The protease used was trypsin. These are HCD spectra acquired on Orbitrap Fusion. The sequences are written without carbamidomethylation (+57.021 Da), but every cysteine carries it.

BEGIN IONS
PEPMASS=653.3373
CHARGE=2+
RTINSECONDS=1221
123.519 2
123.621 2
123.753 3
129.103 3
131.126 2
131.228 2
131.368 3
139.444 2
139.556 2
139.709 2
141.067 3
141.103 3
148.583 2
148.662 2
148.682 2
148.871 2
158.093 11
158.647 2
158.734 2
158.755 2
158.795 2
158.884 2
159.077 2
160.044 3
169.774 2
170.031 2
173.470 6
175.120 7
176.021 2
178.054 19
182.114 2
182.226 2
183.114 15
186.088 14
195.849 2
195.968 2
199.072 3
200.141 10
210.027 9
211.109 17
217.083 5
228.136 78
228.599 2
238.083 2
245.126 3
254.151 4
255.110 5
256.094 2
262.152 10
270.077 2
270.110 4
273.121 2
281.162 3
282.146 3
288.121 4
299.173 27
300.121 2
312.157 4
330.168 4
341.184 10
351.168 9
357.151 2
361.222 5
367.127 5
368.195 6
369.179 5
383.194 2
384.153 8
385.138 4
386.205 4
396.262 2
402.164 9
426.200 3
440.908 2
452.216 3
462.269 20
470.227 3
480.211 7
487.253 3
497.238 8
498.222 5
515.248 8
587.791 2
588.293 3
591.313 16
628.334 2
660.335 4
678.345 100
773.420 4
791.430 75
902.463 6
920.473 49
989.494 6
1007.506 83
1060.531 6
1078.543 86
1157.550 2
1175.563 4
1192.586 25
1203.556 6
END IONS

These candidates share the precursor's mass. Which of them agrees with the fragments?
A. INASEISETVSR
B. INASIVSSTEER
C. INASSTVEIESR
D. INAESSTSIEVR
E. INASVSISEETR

Answer: A

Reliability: 99%
Fragment annotation:
ion	m/z
internal AS-H2O	141.067
y1-NH3	158.093
internal AS	159.077
y1	175.120
internal NA	186.088
internal SE-H2O	199.072
a2	200.141
b2-NH3	211.109
internal SE	217.083
b2	228.136
y2-NH3	245.126
internal NAS-H2O	255.110
y2	262.152
internal ASE-H2O	270.110
internal NAS	273.121
b3-H2O	281.162
b3-NH3	282.146
internal ASE	288.121
b3	299.173
internal SEI-H2O	312.157
internal SEI	330.168
y3	361.222
b4-H2O	368.195
b4-NH3	369.179
b4	386.205
internal NASE	402.164
y4	462.269
a5	487.253
b5-H2O	497.238
b5-NH3	498.222
b5	515.248
y11-H2O(2+)	587.791
y11-H2O(2+) isotope	588.293
y5	591.313
b6	628.334
y6-H2O	660.335
y6	678.345
y7-H2O	773.420
y7	791.430
y8-H2O	902.463
y8	920.473
y9-H2O	989.494
y9	1007.506
y10-H2O	1060.531
y10	1078.543
y11-NH3	1175.563
y11	1192.586